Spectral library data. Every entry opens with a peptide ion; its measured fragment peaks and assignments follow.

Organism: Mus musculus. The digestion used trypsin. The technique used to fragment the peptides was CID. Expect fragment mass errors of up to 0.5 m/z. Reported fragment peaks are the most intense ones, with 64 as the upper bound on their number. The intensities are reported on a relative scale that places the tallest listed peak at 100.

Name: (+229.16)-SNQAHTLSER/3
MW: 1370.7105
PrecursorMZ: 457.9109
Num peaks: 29
175.1 1
345.2 1
362.5 1
370.4 2
371.7 2
384.4 3 b5^2+
391.5 1
404.6 6
422.7 9
425.8 11 b6-H2O^2+
427.2 4
430.5 3
431.7 100
432.7 3
434.9 3 b6^2+
436.5 1
440.0 3
441.2 2
442.5 2
446.3 2
448.9 6
452.0 31 parent-H2O^3+
504.2 2
559.2 1
590.4 2 b9-H2O^2+
599.3 1
605.3 4 y5
630.3 3 b4
742.3 2 y6
Assignment confidence: high, 99%